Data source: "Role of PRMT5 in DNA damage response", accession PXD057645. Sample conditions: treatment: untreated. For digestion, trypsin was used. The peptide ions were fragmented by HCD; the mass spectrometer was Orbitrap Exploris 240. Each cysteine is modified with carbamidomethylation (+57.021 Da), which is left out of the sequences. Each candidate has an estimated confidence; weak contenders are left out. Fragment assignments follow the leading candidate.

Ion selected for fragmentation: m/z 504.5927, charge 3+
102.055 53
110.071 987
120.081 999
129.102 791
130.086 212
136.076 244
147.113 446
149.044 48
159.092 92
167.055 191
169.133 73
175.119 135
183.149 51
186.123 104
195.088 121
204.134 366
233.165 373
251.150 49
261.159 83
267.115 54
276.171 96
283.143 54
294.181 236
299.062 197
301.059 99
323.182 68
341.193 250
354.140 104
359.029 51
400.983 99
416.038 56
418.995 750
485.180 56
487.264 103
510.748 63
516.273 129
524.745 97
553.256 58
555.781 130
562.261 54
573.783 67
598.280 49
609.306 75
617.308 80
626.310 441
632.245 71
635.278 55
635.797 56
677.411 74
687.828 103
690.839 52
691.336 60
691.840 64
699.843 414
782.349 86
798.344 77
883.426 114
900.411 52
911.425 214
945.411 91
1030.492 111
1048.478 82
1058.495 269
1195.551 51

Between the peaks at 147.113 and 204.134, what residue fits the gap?
Measured gap 57.021 versus residue mass 57.021: a match to glycine (G).

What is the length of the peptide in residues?
Residues: 12.

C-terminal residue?
Lysine, K.

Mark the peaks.
* 147.113 = y1
* 204.134 = y2
* 341.193 = y3
* 487.264 = y8^2
* 626.310 = y10^2
* 699.843 = y11^2
* 261.159 = b2
* 1058.495 = b8
* 129.102 = y1-H2O
* 130.086 = y1-NH3
* 186.123 = y2-H2O
* 323.182 = y3-H2O
* 617.308 = y10-H2O^2
* 690.839 = y11-H2O^2
* 691.336 = y11-NH3^2
* 233.165 = a2
* 1030.492 = a8
* 195.088 = int HG
* 251.150 = int LH
* 102.055 = Imm-E
* 110.071 = Imm-H
* 120.081 = Imm-F
* 136.076 = Imm-Y
* 691.840 = y11-NH3^2 M+1

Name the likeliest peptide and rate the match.
IFYDRAEYLHGK (confident)